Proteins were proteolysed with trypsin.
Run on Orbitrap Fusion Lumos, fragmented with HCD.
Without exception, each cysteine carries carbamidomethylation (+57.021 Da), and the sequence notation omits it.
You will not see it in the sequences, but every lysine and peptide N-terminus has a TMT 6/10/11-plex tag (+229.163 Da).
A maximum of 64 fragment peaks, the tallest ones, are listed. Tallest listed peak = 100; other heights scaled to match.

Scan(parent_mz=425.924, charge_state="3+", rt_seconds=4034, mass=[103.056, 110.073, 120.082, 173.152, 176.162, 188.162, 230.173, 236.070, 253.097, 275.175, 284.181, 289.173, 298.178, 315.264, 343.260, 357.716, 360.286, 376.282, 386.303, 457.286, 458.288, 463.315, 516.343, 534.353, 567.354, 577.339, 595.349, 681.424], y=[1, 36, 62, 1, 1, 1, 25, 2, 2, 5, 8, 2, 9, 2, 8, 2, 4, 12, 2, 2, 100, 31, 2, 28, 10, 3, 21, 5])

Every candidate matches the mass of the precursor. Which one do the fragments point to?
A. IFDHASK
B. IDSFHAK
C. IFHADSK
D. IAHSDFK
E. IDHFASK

It's E: IDHFASK.

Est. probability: 99%
Annotation: 458.288 -> b2, 120.082 -> F immonium, 110.073 -> H immonium, 463.315 -> y2, 534.353 -> y3, 230.173 -> whole tag, 595.349 -> b3, 376.282 -> y1, 567.354 -> a3, 298.178 -> b3++, 343.260 -> b1, 681.424 -> y4, 577.339 -> b3-H2O, 253.097 -> int(DH), 289.173 -> b3-H2O++, 315.264 -> a1, 516.343 -> y3-H2O